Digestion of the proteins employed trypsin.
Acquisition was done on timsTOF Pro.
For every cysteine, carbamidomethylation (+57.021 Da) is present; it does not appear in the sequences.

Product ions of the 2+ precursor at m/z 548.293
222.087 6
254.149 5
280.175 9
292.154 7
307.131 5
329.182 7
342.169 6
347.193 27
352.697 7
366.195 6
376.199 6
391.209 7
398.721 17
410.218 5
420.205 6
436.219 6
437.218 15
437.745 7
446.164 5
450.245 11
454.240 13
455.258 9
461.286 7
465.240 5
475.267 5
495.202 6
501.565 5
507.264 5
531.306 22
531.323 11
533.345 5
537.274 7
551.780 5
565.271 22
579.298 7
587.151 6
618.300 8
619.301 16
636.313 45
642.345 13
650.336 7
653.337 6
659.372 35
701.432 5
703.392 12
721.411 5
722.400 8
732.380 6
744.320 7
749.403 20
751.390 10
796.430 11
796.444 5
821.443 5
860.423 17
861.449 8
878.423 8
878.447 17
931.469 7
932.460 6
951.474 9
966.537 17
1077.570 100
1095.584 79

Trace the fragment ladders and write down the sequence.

Precursor at m/z 548.293 and 2+, hence neutral mass 1094.571 Da.

From the C-terminus, the y series, with water plus one proton (19.018) as its origin:
y 347.193: +328.175 = an unread stretch
y 531.306: +184.113 = possibly A + L/I
y 659.372: +128.066 = Q
y 796.430: +137.058 = H
y 966.537: +170.107 = possibly A + V, or G + L/I
End of the y ladder to MH+: 129.04 = E

b series (read from the N-terminus; start 1.007, a proton):
b 437.218: +436.211 = an unread stretch
b 565.271: +128.053 = Q
b 636.313: +71.042 = A
b 749.403: +113.090 = L/I
b 878.447: +129.044 = E
From the final b ion to the whole peptide (MH+ minus water): 199.12 = possibly A + K

Sequence with mass gaps: E[gap 170.107]HQALE[gap 199.12]. Mass does not tell L from I, so L stands for either.

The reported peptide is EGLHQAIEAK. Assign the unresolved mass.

GL weighs 170.106, for the gap of 170.107.
AK weighs 199.132, for the gap of 199.12.
Total: 1094.572 Da calculated, 1094.571 Da from the precursor.

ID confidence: confident, 99%
Marked peaks: y3-H2O = 329.182 | y3 = 347.193 | b7-H2O^2 = 366.195 | y7^2 = 398.721 | b4 = 437.218 | LHQA internal = 450.245 | y8^2 = 455.258 | y9-NH3^2 = 475.267 | y5 = 531.306 | b5 = 565.271 | b6-H2O = 618.300 | b6 = 636.313 | y6-NH3 = 642.345 | y6 = 659.372 | b7-NH3 = 732.380 | b7 = 749.403 | y7 = 796.430 | b8-H2O = 860.423 | b8 = 878.447 | b9-H2O = 931.469 | b9-NH3 = 932.460 | y9 = 966.537 | p = 1095.584